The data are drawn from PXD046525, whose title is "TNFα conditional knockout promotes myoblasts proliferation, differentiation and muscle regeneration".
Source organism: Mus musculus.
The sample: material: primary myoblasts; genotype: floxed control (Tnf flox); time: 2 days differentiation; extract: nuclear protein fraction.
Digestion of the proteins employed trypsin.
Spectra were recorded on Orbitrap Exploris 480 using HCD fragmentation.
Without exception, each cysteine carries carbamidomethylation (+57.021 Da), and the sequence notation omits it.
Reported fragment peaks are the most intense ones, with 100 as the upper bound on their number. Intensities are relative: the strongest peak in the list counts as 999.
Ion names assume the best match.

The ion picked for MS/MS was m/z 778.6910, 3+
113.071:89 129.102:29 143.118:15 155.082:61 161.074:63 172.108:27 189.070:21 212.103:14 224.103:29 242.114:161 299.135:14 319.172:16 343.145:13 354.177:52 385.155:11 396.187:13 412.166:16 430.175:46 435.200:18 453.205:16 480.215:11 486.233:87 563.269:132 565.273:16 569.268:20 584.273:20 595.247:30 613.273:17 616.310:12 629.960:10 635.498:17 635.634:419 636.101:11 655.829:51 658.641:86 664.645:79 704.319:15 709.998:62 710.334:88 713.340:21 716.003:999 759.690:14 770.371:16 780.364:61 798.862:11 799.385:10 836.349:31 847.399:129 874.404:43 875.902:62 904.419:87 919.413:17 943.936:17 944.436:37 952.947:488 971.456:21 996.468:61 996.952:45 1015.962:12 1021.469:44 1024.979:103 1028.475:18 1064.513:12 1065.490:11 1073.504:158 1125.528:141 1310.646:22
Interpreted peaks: 319.172 = y3 +SGR | 874.404 = y9 | 971.456 = y10 +P | 486.233 = y10²⁺ | 1028.475 = y11 +G | 1125.528 = y12 +P | 563.269 = y12²⁺ | 1310.646 = y14 +GK | 655.829 = y14²⁺ | 713.340 = y15²⁺ +D | 770.371 = y16²⁺ +N | 798.862 = y17²⁺ +G | 847.399 = y18²⁺ +P | 875.902 = y19²⁺ +G | 904.419 = y20²⁺ +G | 952.947 = y21²⁺ +P | 996.468 = y22²⁺ +S | 1024.979 = y23²⁺ +G | 1073.504 = y24²⁺ +P | 716.003 = y24³⁺ | 189.070 = b2 +GM | 343.145 = b4 +PG | 430.175 = b5 +S | 943.936 = b22²⁺ | 944.436 = y21-NH3²⁺ | 1015.962 = y23-H2O²⁺ | 412.166 = b5-H2O | 161.074 = a2 | 155.082 = internal PG | 212.103 = internal PGG | 224.103 = internal PGS-H2O | 242.114 = internal PGS | 299.135 = internal GSPG | 396.187 = internal PGSPG | 569.268 = internal PGNDGK
Best hit: GMPGSPGGPGNDGKPGPPGSQGESGR (99%)
Molecular formula: C94H148N32O36S
Calculated mass: 2333.0455 Da
Share of listed intensity explained: 70%
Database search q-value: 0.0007
Residues the ladder does not order: G1-M2, G13-K14, P18-G22, S24-R26